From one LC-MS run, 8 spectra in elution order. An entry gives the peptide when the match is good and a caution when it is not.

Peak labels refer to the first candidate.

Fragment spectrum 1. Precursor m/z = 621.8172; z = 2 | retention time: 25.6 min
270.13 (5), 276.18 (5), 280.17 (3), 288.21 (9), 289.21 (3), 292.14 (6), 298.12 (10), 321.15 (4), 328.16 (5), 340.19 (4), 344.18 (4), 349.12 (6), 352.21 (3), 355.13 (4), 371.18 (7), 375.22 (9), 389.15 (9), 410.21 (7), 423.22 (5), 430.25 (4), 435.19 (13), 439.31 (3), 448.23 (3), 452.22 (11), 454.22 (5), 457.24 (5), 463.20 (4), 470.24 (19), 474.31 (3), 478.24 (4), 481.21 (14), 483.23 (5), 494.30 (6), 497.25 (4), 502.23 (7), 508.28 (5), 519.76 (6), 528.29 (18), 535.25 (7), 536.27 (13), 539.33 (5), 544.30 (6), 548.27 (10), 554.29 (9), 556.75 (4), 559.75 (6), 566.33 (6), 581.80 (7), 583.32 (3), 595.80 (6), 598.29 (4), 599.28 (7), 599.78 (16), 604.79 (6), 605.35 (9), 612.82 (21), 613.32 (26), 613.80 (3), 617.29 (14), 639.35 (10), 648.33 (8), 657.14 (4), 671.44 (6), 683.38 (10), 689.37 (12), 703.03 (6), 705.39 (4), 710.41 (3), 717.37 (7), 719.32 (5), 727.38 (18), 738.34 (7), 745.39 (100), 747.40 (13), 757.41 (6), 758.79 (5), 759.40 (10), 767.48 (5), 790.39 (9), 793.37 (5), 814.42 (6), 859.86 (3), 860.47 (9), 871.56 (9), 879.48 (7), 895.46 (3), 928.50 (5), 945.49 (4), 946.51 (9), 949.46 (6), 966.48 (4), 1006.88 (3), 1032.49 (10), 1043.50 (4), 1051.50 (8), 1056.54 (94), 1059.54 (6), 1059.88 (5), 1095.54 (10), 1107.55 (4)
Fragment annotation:
| m/z | ion |
|---|---|
| 298.12 | b2 |
| 375.22 | y3 |
| 470.24 | internal-PLC[+57.0215]V |
| 481.21 | b4-NH3 |
| 502.23 | internal-LC[+57.0215]VE |
| 519.76 | y9-H2O^2 |
| 535.25 | y4 |
| 599.28 | internal-PLC[+57.0215]VE |
| 612.82 | prec-H2O^2 |
| 613.32 | prec-H2O^2 M+1 |
| 648.33 | y5 |
| 727.38 | y6-H2O |
| 745.39 | y6 |
| 928.50 | y8-NH3 |
| 945.49 | y8 |
| 949.46 | b8-H2O |
| 1056.54 | y9 |
Ranking:
1. WQ[-17.0265]SIPLC[+57.0215]VEK: 40%
Measured neutral mass: 1241.620 Da

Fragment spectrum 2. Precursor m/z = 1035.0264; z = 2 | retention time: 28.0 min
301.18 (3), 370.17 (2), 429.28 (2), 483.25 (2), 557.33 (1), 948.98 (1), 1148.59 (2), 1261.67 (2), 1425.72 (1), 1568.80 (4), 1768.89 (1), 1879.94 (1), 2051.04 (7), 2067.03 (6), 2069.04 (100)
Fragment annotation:
| m/z | ion |
|---|---|
| 301.18 | y3 |
| 429.28 | y4 |
| 557.33 | y5 |
| 1768.89 | b15 |
| 2069.04 | prec |
Ranking:
1. [+57.0215]-ASQGISSYLAWYQQKPGK: 30%
Measured neutral mass: 2068.038 Da

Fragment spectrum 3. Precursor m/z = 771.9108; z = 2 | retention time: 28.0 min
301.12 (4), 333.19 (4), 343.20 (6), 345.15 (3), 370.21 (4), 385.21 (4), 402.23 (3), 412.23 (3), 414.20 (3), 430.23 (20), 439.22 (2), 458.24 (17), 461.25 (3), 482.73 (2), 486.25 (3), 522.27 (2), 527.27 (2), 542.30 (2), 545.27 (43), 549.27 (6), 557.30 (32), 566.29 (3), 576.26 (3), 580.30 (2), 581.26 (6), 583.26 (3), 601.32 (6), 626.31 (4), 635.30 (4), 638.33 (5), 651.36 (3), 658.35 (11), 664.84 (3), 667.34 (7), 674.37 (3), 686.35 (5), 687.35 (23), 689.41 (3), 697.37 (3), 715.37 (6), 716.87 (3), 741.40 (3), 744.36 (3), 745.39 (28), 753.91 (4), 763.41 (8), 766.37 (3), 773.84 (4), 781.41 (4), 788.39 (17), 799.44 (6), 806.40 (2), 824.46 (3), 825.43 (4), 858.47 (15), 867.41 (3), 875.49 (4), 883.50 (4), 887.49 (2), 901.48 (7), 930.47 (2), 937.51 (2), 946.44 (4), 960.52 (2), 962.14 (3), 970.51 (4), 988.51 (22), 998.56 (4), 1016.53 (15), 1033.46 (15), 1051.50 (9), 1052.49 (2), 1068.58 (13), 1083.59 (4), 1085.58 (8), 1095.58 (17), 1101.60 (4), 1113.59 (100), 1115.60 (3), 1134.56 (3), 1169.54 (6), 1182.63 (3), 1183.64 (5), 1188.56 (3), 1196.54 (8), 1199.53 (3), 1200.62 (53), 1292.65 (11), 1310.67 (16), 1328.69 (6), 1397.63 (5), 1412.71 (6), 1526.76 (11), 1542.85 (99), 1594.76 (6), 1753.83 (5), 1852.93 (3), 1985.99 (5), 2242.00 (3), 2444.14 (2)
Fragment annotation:
| m/z | ion |
|---|---|
| 343.20 | b3 |
| 385.21 | internal-SLSP |
| 402.23 | a4 |
| 412.23 | b4-H2O |
| 414.20 | internal-TQSP |
| 430.23 | b4 |
| 458.24 | y4 |
| 545.27 | y5 |
| 557.30 | y11^2 |
| 566.29 | b6-H2O |
| 658.35 | y6 |
| 667.34 | b7-H2O |
| 715.37 | y14^2 |
| 745.39 | y7 |
| 763.41 | prec-NH3^2 |
| 781.41 | b8-NH3 |
| 858.47 | y8 |
| 998.56 | b10 |
| 1016.53 | y10 |
| 1085.58 | b11 |
| 1095.58 | y11-H2O |
| 1113.59 | y11 |
| 1182.63 | b12 |
| 1183.64 | b12 M+1 |
| 1200.62 | y12 |
| 1310.67 | y13-H2O |
| 1328.69 | y13 |
| 1412.71 | y14-NH3 |
Ranking:
1. LTQSPGTLSLSPGER: 99%
Theoretical neutral mass: 1541.8049 Da | Measured neutral mass: 1541.807 Da

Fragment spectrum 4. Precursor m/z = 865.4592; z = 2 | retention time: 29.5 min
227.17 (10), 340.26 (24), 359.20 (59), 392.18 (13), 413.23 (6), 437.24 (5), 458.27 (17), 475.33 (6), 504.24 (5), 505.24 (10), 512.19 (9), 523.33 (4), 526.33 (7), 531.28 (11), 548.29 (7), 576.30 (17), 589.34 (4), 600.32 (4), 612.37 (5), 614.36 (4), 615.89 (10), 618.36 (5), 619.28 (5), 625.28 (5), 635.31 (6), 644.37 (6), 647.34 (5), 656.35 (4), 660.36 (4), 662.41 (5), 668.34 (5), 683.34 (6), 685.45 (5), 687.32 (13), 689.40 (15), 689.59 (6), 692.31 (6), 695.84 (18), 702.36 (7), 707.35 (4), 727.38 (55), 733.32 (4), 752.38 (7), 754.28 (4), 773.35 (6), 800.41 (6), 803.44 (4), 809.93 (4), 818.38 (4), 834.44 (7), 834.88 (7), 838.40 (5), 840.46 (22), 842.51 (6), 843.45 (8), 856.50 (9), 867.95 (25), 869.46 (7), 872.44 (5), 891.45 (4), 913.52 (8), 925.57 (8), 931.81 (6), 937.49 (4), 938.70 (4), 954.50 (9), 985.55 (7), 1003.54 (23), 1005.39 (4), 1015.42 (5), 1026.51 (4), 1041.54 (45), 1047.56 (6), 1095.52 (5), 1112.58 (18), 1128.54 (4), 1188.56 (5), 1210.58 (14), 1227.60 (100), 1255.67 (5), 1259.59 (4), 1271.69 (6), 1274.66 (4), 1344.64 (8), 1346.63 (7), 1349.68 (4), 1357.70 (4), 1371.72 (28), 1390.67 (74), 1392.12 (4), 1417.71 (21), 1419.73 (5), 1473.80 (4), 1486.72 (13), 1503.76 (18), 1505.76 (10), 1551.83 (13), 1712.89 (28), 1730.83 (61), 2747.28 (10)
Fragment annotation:
| m/z | ion |
|---|---|
| 227.17 | b2 |
| 340.26 | b3 |
| 359.20 | y3 |
| 392.18 | internal-IYD |
| 458.27 | y4 |
| 687.32 | y13-NH3^2 |
| 689.40 | b6 |
| 695.84 | y13^2 |
| 727.38 | y7 |
| 752.38 | y14^2 |
| 800.41 | y15-NH3^2 |
| 840.46 | y8 |
| 872.44 | b8-H2O |
| 937.49 | y9-NH3 |
| 954.50 | y9 |
| 985.55 | b9-H2O |
| 1003.54 | b9 |
| 1041.54 | y10 |
| 1112.58 | y11 |
| 1210.58 | y12-NH3 |
| 1227.60 | y12 |
| 1371.72 | b13 |
| 1390.67 | y13 |
| 1486.72 | y14-NH3 |
| 1503.76 | y14 |
Ranking:
1. LLIYDASNLET[-18.0106]GVPSR: 55%
2. LLIYDASNLE[-18.0106]TGVPSR: 35%
These differ only in where the modification sits.
Measured neutral mass: 1728.904 Da

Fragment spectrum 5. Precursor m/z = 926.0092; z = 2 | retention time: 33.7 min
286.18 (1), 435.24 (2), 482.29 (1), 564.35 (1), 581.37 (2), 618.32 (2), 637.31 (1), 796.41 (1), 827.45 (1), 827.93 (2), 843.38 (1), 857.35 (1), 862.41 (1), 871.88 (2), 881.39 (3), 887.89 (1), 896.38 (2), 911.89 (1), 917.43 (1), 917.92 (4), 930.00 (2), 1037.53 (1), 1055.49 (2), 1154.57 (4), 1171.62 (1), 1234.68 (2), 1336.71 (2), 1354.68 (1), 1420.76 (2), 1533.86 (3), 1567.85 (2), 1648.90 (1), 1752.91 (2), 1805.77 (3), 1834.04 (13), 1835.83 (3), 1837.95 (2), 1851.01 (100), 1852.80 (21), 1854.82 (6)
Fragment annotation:
| m/z | ion |
|---|---|
| 286.18 | b3 |
| 581.37 | b6-H2O |
| 618.32 | y10-NH3^2 |
| 917.43 | y7 |
| 1234.68 | b11 |
| 1420.76 | b12 |
| 1533.86 | b13 |
| 1851.01 | prec |
Ranking:
1. VVSVLTVVHQD[+57.0215]WLNGK: 25%
2. VVSVLTVVH[+57.0215]QDWLNGK: 10%
These differ only in where the modification sits.
Measured neutral mass: 1850.004 Da

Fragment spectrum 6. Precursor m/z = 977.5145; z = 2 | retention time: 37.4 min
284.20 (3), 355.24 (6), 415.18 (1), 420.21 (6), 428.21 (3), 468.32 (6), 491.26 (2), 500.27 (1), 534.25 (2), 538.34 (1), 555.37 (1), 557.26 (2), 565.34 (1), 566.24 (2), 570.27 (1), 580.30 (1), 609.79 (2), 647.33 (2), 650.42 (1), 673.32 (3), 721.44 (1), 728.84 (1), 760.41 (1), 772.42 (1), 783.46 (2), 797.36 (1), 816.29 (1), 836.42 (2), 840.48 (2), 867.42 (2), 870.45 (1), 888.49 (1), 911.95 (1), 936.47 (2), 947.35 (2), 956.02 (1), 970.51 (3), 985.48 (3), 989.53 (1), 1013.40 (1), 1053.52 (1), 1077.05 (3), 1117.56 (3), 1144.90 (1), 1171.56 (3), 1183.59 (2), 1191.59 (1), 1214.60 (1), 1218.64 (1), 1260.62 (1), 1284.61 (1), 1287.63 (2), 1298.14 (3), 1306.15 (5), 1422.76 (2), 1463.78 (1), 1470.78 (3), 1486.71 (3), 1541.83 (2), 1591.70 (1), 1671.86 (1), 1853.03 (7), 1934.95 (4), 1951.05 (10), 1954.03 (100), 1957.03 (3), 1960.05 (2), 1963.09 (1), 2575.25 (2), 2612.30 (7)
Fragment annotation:
| m/z | ion |
|---|---|
| 284.20 | b2 |
| 355.24 | b3 |
| 468.32 | b4 |
| 491.26 | y4 |
| 650.42 | b6-H2O |
| 783.46 | b7 |
| 985.48 | y8 |
| 1171.56 | y10 |
| 1463.78 | b13 |
| 1486.71 | y13 |
| 1954.03 | prec |
Ranking:
1. [+57.0215]-LIALSIDSVEDHLAWSK: 40%
Measured neutral mass: 1953.014 Da

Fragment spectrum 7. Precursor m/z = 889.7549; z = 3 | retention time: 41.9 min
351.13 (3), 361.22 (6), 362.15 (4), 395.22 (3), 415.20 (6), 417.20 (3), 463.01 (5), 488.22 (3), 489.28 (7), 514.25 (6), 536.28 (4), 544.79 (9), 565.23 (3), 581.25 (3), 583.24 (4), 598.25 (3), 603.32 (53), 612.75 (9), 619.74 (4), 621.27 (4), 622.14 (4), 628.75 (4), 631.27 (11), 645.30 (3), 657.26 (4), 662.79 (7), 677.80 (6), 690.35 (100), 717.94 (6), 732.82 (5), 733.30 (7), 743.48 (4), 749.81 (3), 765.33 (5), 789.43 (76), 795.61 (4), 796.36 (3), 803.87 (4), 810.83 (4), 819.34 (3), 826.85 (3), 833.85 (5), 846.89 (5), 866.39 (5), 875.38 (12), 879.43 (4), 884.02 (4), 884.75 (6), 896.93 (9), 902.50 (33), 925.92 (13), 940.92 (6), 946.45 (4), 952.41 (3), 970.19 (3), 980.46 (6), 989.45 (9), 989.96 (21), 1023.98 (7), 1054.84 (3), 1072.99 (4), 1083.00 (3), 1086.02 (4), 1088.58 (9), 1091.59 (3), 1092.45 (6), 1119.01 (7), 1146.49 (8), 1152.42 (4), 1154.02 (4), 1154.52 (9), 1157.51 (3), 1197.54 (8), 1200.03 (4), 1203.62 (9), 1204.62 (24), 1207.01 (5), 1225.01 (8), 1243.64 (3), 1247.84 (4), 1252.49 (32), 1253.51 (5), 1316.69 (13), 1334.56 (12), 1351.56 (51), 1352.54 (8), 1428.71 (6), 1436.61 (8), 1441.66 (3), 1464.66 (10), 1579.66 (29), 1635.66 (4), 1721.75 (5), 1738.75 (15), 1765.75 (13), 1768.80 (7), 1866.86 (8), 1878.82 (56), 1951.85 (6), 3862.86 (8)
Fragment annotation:
| m/z | ion |
|---|---|
| 361.22 | y3 |
| 395.22 | y7^2 |
| 415.20 | internal-IDW |
| 488.22 | internal-N[+0.9840]C[+57.0215]VI |
| 489.28 | y4 |
| 536.28 | y9-NH3^2 |
| 544.79 | y9^2 |
| 603.32 | y5 |
| 690.35 | y6 |
| 732.82 | b12^2 |
| 789.43 | y7 |
| 902.50 | y8 |
| 980.46 | b16-H2O^2 |
| 989.45 | b16^2 |
| 989.96 | y17-NH3^2 |
| 1023.98 | b17-H2O^2 |
| 1088.58 | y9 |
| 1092.45 | b9 |
| 1154.02 | b19^2 |
| 1154.52 | b19^2 M+1 |
| 1197.54 | b20^2 |
| 1203.62 | y10 |
| 1252.49 | b10 |
| 1316.69 | y11 |
| 1351.56 | b11 |
| 1464.66 | b12 |
| 1579.66 | b13 |
| 1765.75 | b14 |
| 1878.82 | b15 |
Ranking:
1. IFNHC[+57.0215]FTGN[+0.9840]C[+57.0215]VIDWLVSNQSVR: 60%
2. IFN[+0.9840]HC[+57.0215]FTGNC[+57.0215]VIDWLVSNQSVR: 35%
These differ only in where the modification sits.
Measured neutral mass: 2666.243 Da

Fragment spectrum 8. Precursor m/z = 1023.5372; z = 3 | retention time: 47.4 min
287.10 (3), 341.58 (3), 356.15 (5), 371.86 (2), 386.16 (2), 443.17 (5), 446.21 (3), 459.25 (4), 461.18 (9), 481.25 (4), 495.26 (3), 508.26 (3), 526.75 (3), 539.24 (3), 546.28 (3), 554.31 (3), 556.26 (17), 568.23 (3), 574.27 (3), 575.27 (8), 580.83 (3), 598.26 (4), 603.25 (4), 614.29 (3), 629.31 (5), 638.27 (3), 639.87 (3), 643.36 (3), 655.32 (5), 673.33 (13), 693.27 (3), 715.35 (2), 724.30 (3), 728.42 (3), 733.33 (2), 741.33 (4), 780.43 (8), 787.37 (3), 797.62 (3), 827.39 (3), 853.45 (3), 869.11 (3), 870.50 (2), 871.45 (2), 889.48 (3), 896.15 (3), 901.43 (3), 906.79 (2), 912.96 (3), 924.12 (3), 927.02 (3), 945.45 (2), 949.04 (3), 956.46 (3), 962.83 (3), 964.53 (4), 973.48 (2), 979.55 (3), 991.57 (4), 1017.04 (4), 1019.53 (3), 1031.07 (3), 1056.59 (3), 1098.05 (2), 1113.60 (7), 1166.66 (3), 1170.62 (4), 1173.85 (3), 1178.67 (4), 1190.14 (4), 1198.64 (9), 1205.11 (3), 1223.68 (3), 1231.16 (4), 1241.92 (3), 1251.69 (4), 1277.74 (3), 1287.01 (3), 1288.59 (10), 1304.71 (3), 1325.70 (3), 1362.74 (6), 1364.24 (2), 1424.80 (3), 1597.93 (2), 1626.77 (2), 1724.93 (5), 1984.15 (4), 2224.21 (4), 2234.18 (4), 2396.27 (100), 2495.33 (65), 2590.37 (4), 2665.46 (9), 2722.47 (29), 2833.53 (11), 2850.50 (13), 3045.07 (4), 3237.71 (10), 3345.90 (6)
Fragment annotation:
| m/z | ion |
|---|---|
| 287.10 | internal-GND |
| 443.17 | b5-H2O |
| 459.25 | internal-ALHH |
| 461.18 | b5 |
| 556.26 | b6-H2O |
| 574.27 | b6 |
| 580.83 | y11-H2O^2 |
| 643.36 | y6 |
| 655.32 | b7-H2O |
| 673.33 | b7 |
| 780.43 | y7 |
| 964.53 | y9 |
| 1178.67 | y11 |
| 1190.14 | y23-NH3^2 |
| 1198.64 | y23^2 |
| 1205.11 | b24-NH3^2 |
| 1277.74 | y12 |
| 1288.59 | b13 |
| 1304.71 | y25^2 |
| 1424.80 | y13 |
| 1626.77 | b17-H2O |
| 2396.27 | y23 |
| 2495.33 | y24 |
| 2590.37 | y25-H2O |
| 2665.46 | y26 |
| 2722.47 | y27 |
| 2833.53 | y28-NH3 |
| 2850.50 | y28 |
Ranking:
1. SMQGGLVGNDETVALTAFVTIALHHGLAVF: 90%
Theoretical neutral mass: 3067.5801 Da | Measured neutral mass: 3067.590 Da

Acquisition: The origin of the sample is Homo sapiens. Cleavage enzyme: trypsin. Acquisition instrument: maXis.